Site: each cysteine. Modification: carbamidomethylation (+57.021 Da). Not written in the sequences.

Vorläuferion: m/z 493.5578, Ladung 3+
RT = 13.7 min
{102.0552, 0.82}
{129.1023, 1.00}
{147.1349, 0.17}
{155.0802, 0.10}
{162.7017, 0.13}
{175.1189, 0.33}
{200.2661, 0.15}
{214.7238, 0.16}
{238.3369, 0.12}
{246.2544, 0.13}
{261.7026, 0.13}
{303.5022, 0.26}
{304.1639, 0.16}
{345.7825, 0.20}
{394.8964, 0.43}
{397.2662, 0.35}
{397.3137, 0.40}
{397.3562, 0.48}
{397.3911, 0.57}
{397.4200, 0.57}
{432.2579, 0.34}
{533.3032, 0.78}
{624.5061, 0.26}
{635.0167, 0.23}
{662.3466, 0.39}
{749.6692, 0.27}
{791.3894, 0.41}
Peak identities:
175.1189: y1 +R
304.1639: y2 +E
432.2579: y3 +K
533.3032: y4 +T
662.3466: y5 +E
791.3894: y6 +E
102.0552: imm(E)
Candidate peptides:
1. DDKEEAEETKER (99%)
Elemental formula: C58H95N17O28
Bonds covered: 6 of 11
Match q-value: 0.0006
Order taken from the database: D1-A6

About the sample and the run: Source organism: Schistosoma mansoni. Enzyme used for proteolysis: trypsin.